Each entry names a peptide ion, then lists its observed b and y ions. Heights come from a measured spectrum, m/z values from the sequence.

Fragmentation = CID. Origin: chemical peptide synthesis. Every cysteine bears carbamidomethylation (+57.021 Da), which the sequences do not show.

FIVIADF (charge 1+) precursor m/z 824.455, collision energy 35
261.160 5 b_2
281.113 3 y_2
352.150 2 y_3
360.228 15 b_3
465.234 20 y_4
473.312 19 b_4
544.349 33 b_5
564.303 15 y_5
659.376 100 b_6
677.387 21 y_6

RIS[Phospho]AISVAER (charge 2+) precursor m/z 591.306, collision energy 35
175.119 17 y_1
270.192 25 b_2
304.162 8 y_2
373.214 1 y_7^2
375.199 34 y_3
437.191 3 b_3
439.728 1 b_8^2
474.267 19 y_4
504.250 2 b_9^2
508.228 8 b_4
513.255 8 y_9^2
561.299 73 y_5
621.312 42 b_5
674.383 39 y_6
708.344 3 b_6
745.420 100 y_7
807.412 4 b_7
878.450 7 b_8
912.419 29 y_8
1007.492 20 b_9
1025.503 5 y_9

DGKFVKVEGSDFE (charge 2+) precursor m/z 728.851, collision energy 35
295.129 20 y_2
301.151 5 b_3
338.195 3 b_6^2
410.156 3 y_3
448.219 18 b_4
452.250 4 b_8^2
455.711 2 y_8^2
480.761 2 b_9^2
497.188 2 y_4
505.245 1 y_9^2
524.277 5 b_10^2
547.287 52 b_5
554.209 16 y_5
581.791 38 b_11^2
642.827 19 y_11^2
655.325 69 b_12^2
671.338 100 y_12^2
675.382 13 b_6
683.252 22 y_6
774.451 26 b_7
782.320 14 y_7
903.493 37 b_8
910.415 45 y_8
960.515 7 b_9
1009.484 41 y_9
1047.547 14 b_10
1156.552 43 y_10
1162.574 32 b_11
1309.642 4 b_12

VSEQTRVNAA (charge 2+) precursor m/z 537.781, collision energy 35
161.092 4 y_2
187.108 4 b_2
275.135 10 y_3
316.150 1 b_3
374.203 11 y_4
444.209 35 b_4
444.730 14 y_8^2
457.738 30 b_8^2
488.246 13 y_9^2
493.257 100 b_9^2
530.305 14 y_5
631.352 15 y_6
701.358 22 b_6
759.411 13 y_7
800.426 28 b_7
888.453 12 y_8
914.469 14 b_8
975.485 5 y_9

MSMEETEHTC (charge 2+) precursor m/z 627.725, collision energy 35
179.048 5 y_1
219.080 19 b_2
280.096 18 y_2
350.120 12 b_3
417.155 41 y_3
479.163 29 b_4
488.181 1 b_8^2
518.689 100 y_8^2
538.705 10 b_9^2
546.198 33 y_4
562.205 27 y_9^2
608.205 26 b_5
647.245 71 y_5
709.253 8 b_6
776.288 77 y_6
838.296 12 b_7
905.331 81 y_7
975.355 23 b_8
1036.371 65 y_8
1076.402 41 b_9
1123.403 30 y_9

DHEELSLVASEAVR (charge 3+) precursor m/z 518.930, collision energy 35
175.119 5 y_1
274.187 14 y_2
281.153 3 y_5^2
316.672 8 y_6^2
345.224 20 y_3
366.206 12 y_7^2
412.693 13 b_7^2
422.748 4 y_8^2
462.227 63 b_8^2
474.267 20 y_4
497.746 100 b_9^2
541.262 21 b_10^2
561.299 59 y_5
587.327 2 y_11^2
605.783 12 b_11^2
624.262 2 b_5
632.336 58 y_6
641.302 38 b_12^2
690.836 33 b_13^2
711.294 6 b_6
731.405 8 y_7
824.378 29 b_7
923.447 12 b_8
994.484 2 b_9

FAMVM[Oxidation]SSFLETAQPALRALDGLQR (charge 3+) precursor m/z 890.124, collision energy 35
350.153 4 b_3
449.222 6 b_4
464.770 2 y_8^2
473.283 21 y_4
521.312 1 y_9^2
556.830 2 y_10^2
588.310 2 y_5
596.257 7 b_5
605.357 27 y_11^2
669.386 15 y_12^2
683.289 4 b_6
701.394 3 y_6
704.905 11 y_13^2
755.428 28 y_14^2
770.321 4 b_7
772.431 4 y_7
819.950 30 y_15^2
876.492 27 y_16^2
917.390 6 b_8
948.971 3 b_17^2
950.026 34 y_17^2
984.490 4 b_18^2
993.542 31 y_18^2
1030.474 4 b_9
1037.058 72 y_19^2
1041.031 2 b_19^2
1041.616 2 y_9
1098.545 8 b_20^2
1110.576 100 y_20^2
1112.653 3 y_10
1127.056 3 b_21^2
1160.110 48 y_21^2
1183.598 2 b_22^2
1209.706 1 y_11
1225.630 20 y_22^2
1247.627 3 b_23^2
1261.149 5 y_23^2
1331.601 2 b_12
1459.660 5 b_13

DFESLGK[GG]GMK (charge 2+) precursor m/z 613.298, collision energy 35
263.103 28 b_2
278.153 4 y_2
317.671 2 y_5^2
335.175 29 y_3
374.213 3 y_6^2
392.145 15 b_3
417.729 18 y_7^2
446.214 2 b_7^2
474.725 5 b_8^2
479.177 12 b_4
482.250 23 y_8^2
540.245 2 b_9^2
555.784 89 y_9^2
577.313 20 y_4
592.261 17 b_5
634.334 100 y_5
649.283 5 b_6
747.418 31 y_6
834.450 84 y_7
891.421 21 b_7
948.442 8 b_8
963.493 34 y_8
1079.483 14 b_9

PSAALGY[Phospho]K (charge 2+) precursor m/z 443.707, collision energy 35
147.113 5 y_1
185.092 24 b_2
256.129 26 b_3
280.628 1 y_4^2
327.166 42 b_4
351.665 1 y_6^2
390.142 12 y_2
395.181 2 y_7^2
447.164 2 y_3
497.272 2 b_6
560.248 75 y_4
631.285 59 y_5
702.322 100 y_6
740.302 9 b_7
789.354 63 y_7

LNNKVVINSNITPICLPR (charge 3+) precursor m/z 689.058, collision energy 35
228.134 1 b_2
272.172 5 y_2
273.147 1 y_4^2
329.689 1 y_5^2
342.177 1 b_3
378.215 33 y_6^2
385.256 3 y_3
428.739 30 y_7^2
448.272 1 b_8^2
470.272 4 b_4
485.281 2 y_8^2
491.788 4 b_9^2
542.303 18 y_9^2
545.286 11 y_4
548.809 12 b_10^2
569.341 9 b_5
585.819 5 y_10^2
605.351 67 b_11^2
642.840 11 y_11^2
655.875 80 b_12^2
658.370 7 y_5
668.409 19 b_6
699.382 2 y_12^2
704.401 3 b_13^2
748.916 2 y_13^2
755.423 100 y_6
760.943 3 b_14^2
781.493 10 b_7
798.451 3 y_14^2
840.959 3 b_15^2
856.471 73 y_7
895.536 5 b_8
897.501 11 b_16^2
919.519 2 y_16^2
969.555 8 y_8
976.541 2 y_17^2
982.568 2 b_9
1083.598 3 y_9
1096.611 8 b_10
1209.695 7 b_11
1310.743 7 b_12

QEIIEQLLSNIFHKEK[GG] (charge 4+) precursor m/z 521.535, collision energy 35
258.108 4 b_2
261.156 2 y_1
371.193 19 b_3
372.865 1 y_8^3
390.198 1 y_2
401.714 3 y_5^2
410.559 22 y_9^3
448.254 16 y_10^3
458.256 3 y_6^2
484.277 18 b_4
490.940 12 y_11^3
515.277 7 y_7^2
533.954 4 y_12^3
558.793 100 y_8^2
571.649 9 y_13^3
609.344 7 y_14^3
613.319 7 b_5
615.336 90 y_9^2
652.358 1 y_15^3
655.352 1 y_4
671.878 57 y_10^2
735.907 6 y_11^2
741.378 29 b_6
783.420 2 b_13^2
800.428 2 y_12^2
854.462 11 b_7
856.970 2 y_13^2

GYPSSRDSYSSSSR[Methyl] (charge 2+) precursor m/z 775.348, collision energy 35
276.167 3 y_2
318.145 1 b_3
363.199 2 y_3
405.177 6 b_4
450.231 12 y_4
492.209 1 b_5
507.220 1 b_9^2
529.747 5 y_9^2
537.263 14 y_5
550.736 1 b_10^2
573.263 8 y_10^2
616.779 2 y_11^2
637.768 3 b_12^2
648.310 52 b_6
665.305 40 y_12^2
700.326 26 y_6
763.337 95 b_7
787.358 100 y_7
850.369 3 b_8
902.385 49 y_8
1013.432 10 b_9
1100.464 10 b_10
1187.496 5 b_11
1232.550 2 y_11
1274.528 10 b_12
1361.560 20 b_13

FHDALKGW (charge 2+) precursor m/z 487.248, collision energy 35
205.097 14 y_1
262.119 17 y_2
285.135 90 b_2
292.645 1 b_5^2
356.692 3 b_6^2
385.203 5 b_7^2
390.214 11 y_3
400.162 17 b_3
413.714 67 y_7^2
471.199 11 b_4
503.298 7 y_4
574.335 18 y_5
584.283 21 b_5
689.362 100 y_6
712.378 11 b_6
769.399 15 b_7
826.421 1 y_7

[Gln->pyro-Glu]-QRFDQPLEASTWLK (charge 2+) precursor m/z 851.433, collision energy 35
260.197 4 y_2
268.140 6 b_2
415.209 4 b_3
417.721 1 y_7^2
434.719 3 b_7^2
446.276 9 y_3
474.263 2 y_8^2
499.241 5 b_8^2
530.236 100 b_4
534.759 6 b_9^2
547.324 12 y_4
578.275 13 b_10^2
586.819 3 y_10^2
628.799 2 b_11^2
634.356 21 y_5
644.333 5 y_11^2
658.294 38 b_5
705.393 34 y_6
717.867 7 y_12^2
721.839 11 b_12^2
755.347 6 b_6
778.381 9 b_13^2
795.917 7 y_13^2
834.436 38 y_7
868.431 18 b_7
947.520 4 y_8
997.474 42 b_8
1044.572 37 y_9
1068.511 21 b_9
1155.543 57 b_10
1172.631 49 y_10
1256.591 23 b_11
1287.658 3 y_11
1434.726 3 y_12
1442.670 31 b_12
1555.754 25 b_13